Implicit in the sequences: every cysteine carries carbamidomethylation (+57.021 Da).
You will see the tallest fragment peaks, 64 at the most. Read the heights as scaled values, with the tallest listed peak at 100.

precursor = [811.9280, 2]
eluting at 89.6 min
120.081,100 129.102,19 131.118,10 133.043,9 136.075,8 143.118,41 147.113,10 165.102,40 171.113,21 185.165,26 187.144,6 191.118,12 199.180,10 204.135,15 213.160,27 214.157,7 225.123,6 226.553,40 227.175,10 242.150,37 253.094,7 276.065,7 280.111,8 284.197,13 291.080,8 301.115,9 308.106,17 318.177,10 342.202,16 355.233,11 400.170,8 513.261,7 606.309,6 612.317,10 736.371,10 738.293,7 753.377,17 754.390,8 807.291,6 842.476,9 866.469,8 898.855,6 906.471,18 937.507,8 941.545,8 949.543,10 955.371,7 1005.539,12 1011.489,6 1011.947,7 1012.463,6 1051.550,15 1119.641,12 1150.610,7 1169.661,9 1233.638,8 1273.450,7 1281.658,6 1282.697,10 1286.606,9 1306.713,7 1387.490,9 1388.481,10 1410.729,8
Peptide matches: {"IVEMVNAIFSGDISK": "99%"}
Modifications: none; Molecular formula: C72H119N17O23S; Backbone bonds with an ion: 9 of 14; Organism: Fervidobacterium pennivorans; Precursor neutral mass: 1621.841 Da
Peak assignments: y1 147.113, y6 606.309, y7 753.377, y8 866.469, y9 937.507, y10 1051.550, y11 1150.610, y12 1281.658, b2 213.160, b3 342.202, y1-H2O 129.102, a2 185.165, Imm-F 120.081
Likely interfering peptide: GILQLLLASHDGDCTTCEMNGK, 3+, precursor 811.71. Ions: b2 171.113, y2 204.135, b3 284.197, y3 318.177, y6 738.293, y12 1387.490

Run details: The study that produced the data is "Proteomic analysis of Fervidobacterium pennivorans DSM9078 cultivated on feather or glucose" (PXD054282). The sample comes from Fervidobacterium pennivorans DSM 9078. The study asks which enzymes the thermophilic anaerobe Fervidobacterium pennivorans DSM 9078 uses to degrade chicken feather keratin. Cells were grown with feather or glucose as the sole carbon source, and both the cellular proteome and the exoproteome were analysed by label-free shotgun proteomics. Proteolysis was carried out with trypsin. For these measurements the instrument was Orbitrap Exploris 480.